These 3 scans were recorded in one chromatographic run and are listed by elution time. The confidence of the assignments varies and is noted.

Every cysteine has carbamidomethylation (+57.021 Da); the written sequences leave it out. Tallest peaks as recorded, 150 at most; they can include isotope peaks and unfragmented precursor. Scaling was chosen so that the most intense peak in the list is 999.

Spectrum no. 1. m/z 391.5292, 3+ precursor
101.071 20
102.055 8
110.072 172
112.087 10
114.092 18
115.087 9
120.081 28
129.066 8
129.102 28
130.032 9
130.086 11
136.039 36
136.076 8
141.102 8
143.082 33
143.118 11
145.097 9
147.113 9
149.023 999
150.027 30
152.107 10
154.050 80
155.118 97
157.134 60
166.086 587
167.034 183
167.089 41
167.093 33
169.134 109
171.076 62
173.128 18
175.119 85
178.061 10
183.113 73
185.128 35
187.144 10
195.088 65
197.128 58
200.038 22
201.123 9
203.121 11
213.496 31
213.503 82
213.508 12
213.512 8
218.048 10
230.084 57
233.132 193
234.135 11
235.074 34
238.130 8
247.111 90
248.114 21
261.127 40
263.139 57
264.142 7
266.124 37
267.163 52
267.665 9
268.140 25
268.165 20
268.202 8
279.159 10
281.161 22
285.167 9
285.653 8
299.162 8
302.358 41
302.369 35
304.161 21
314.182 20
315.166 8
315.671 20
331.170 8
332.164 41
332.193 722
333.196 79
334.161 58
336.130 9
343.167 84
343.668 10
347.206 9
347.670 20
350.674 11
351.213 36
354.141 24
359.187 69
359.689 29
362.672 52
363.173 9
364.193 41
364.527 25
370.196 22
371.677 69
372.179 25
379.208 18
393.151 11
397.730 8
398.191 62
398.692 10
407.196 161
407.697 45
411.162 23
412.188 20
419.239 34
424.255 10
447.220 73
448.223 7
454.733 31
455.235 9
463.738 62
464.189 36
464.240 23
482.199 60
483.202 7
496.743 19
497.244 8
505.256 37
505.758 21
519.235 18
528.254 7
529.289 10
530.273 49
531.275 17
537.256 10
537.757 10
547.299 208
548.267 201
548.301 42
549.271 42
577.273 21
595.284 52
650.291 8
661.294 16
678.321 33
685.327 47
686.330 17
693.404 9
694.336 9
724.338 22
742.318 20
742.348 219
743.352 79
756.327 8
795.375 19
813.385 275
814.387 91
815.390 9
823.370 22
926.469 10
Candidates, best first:
- VM[Oxidation]IAGHTDE[Methyl]R[Methyl]: 65%
- VM[Oxidation]IAGHTD[Methyl]E[Methyl]R: 25%
Source protein: Peptidoglycan-associated lipoprotein (pal, P26493); Location: 102-111; Observed mass: 1171.566 Da
Labelled peaks for the leading candidate:
332.19	y2 +E[Methyl]R[Methyl]
447.22	y3 +D
548.27	y4 +T
685.33	y5 +H
343.17	y5^2
742.35	y6 +G
371.68	y6^2
813.39	y7 +A
407.20	y7^2
926.47	y8 +I
463.74	y8^2
537.26	y9^2 +M[Oxidation]
247.11	b2 +VM[Oxidation]
314.18	y2-18
315.17	y2-17
266.12	y4-17^2
334.16	y5-18^2
724.34	y6-18
362.67	y6-18^2
795.38	y7-18
398.19	y7-18^2
454.73	y8-18^2
505.26	y9-64^2
528.25	y9-18^2
183.11	b2-64
424.26	b5-64
823.37	b8-18
412.19	b8-18^2
370.20	precursor-64^3
332.16	internal M[Oxidation]IA
336.13	internal HTD-18
354.14	internal HTD
379.21	internal IAGH
411.16	internal GHTD
110.07	imm H
248.11	b2 isotope
333.20	y2 isotope
343.67	y5^2 isotope
363.17	y6-18^2 isotope
372.18	y6^2 isotope
398.69	y7-18^2 isotope
407.70	y7^2 isotope
448.22	y3 isotope
455.24	y8-18^2 isotope
464.24	y8^2 isotope
505.76	y9-64^2 isotope
537.76	y9^2 isotope
549.27	y4 isotope
686.33	y5 isotope
743.35	y6 isotope
814.39	y7 isotope
815.39	y7 2nd isotope

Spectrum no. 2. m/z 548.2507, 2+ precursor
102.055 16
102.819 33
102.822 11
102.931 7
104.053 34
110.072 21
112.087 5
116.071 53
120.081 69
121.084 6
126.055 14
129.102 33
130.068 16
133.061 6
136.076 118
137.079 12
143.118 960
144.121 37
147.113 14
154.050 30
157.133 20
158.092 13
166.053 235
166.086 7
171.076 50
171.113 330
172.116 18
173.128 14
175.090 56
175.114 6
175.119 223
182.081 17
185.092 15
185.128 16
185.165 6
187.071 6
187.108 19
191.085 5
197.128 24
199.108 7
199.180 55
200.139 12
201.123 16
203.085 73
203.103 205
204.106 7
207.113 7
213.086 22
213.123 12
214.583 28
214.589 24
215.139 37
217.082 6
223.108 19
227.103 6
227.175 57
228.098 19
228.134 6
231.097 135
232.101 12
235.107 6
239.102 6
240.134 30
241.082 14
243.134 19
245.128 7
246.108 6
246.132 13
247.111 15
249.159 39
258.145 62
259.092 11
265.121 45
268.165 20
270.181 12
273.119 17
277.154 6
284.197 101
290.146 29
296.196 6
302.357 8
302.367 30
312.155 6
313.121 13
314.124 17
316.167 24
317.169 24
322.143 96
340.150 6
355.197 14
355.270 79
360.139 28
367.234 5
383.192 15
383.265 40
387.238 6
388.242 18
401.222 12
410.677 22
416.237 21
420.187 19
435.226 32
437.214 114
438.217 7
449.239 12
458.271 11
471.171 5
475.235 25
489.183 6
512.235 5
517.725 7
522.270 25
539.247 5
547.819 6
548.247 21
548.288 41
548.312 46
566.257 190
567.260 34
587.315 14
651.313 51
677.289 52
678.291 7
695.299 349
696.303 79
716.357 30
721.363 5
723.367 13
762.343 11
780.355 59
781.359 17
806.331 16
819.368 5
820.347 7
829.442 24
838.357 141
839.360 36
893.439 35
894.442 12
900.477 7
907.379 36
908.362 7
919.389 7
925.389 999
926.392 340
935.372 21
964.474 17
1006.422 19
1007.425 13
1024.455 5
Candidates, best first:
- AVSE[Methyl]EEFDR: 90%
PTMs: methylation on E4; Explained intensity: 65%; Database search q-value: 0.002; Observed mass: 1094.487 Da
Labelled peaks:
175.12	y1 +R
290.15	y2 +D
437.21	y3 +F
566.26	y4 +E
695.30	y5 +E
838.36	y6 +E[Methyl]
925.39	y7 +S
1024.46	y8 +V
171.11	b2 +AV
258.15	b3 +S
158.09	y1-17
273.12	y2-17
420.19	y3-17
677.29	y5-18
820.35	y6-18
410.68	y6-18^2
907.38	y7-18
908.36	y7-17
240.13	b3-18
383.19	b4-18
512.24	b5-18
143.12	a2
539.25	precursor-18^2
548.25	precursor^2
187.11	internal VS
203.10	internal SE[Methyl]-28
213.09	internal SE[Methyl]-18
231.10	internal SE[Methyl]
241.08	internal EE-18
259.09	internal EE
360.14	internal SE[Methyl]E
489.18	internal SE[Methyl]EE
102.06	imm E
112.09	imm R-17
120.08	imm F
121.08	imm F isotope
144.12	a2 isotope
172.12	b2 isotope
204.11	internal SE[Methyl]-28 isotope
232.10	internal SE[Methyl] isotope
438.22	y3 isotope
567.26	y4 isotope
678.29	y5-18 isotope
696.30	y5 isotope
839.36	y6 isotope
926.39	y7 isotope

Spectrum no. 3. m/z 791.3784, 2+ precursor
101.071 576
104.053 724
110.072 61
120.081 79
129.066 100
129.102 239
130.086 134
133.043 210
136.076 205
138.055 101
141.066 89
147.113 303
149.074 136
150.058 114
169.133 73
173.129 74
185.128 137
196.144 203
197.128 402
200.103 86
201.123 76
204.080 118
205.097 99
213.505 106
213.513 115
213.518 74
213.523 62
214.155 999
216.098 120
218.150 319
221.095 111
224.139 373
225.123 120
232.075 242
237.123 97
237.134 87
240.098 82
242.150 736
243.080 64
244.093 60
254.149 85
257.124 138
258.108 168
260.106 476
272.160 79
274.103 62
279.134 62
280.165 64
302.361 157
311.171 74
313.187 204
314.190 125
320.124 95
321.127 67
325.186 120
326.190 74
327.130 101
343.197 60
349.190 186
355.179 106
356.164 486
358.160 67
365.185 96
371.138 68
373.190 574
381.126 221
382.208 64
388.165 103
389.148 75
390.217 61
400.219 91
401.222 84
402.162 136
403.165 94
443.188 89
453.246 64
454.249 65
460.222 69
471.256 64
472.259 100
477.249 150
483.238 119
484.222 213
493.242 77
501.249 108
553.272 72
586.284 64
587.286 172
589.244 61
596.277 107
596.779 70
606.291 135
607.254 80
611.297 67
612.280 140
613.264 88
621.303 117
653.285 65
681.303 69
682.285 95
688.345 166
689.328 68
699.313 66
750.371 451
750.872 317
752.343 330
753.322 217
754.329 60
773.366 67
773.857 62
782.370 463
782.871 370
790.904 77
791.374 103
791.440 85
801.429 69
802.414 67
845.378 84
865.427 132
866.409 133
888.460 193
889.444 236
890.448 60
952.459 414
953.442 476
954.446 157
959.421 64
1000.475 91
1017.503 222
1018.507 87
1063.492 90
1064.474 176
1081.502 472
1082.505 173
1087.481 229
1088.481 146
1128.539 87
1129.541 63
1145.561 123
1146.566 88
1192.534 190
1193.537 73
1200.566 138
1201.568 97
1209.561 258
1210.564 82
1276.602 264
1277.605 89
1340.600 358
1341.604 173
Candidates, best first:
- QLMQQSIM[Oxidation]Q[Deamidated]QMAK: 95%
PTMs: oxidation on M8 and deamidation on Q9; Explained intensity: 58%; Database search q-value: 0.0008; Observed mass: 1580.742 Da
Labelled peaks:
147.11	y1 +K
218.15	y2 +A
349.19	y3 +M
477.25	y4 +Q
606.29	y5 +Q[Deamidated]
753.32	y6 +M[Oxidation]
866.41	y7 +I
953.44	y8 +S
1081.50	y9 +Q
1209.56	y10 +Q
1340.60	y11 +M
242.15	b2 +QL
373.19	b3 +M
501.25	b4 +Q
129.10	y1-18
130.09	y1-17
201.12	y2-17
460.22	y4-17
689.33	y6-64
802.41	y7-64
889.44	y8-64
1017.50	y9-64
1063.49	y9-18
1064.47	y9-17
1145.56	y10-64
1192.53	y10-17
596.28	y10-18^2
1276.60	y11-64
224.14	b2-18
225.12	b2-17
355.18	b3-18
356.16	b3-17
483.24	b4-18
484.22	b4-17
611.30	b5-18
612.28	b5-17
699.31	b6-17
1087.48	b9-18
101.07	a1
214.16	a2
782.37	precursor-18^2
791.37	precursor^2
216.10	internal QS
257.12	internal QQ
258.11	internal Q[Deamidated]Q
260.11	internal MQ
388.17	internal MQQ
389.15	internal Q[Deamidated]QM
104.05	imm M
596.78	y10-18^2 isotope
754.33	y6 isotope
782.87	precursor-18^2 isotope
890.45	y8-64 isotope
954.45	y8 isotope
1018.51	y9-64 isotope
1082.51	y9 isotope
1088.48	b9-18 isotope
1146.57	y10-64 isotope
1193.54	y10-17 isotope
1210.56	y10 isotope
1277.61	y11-64 isotope
1341.60	y11 isotope

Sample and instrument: This sample is of Legionella pneumophila origin. For digestion, trypsin was used. Instrument used: Q Exactive. Fragmentation used: HCD.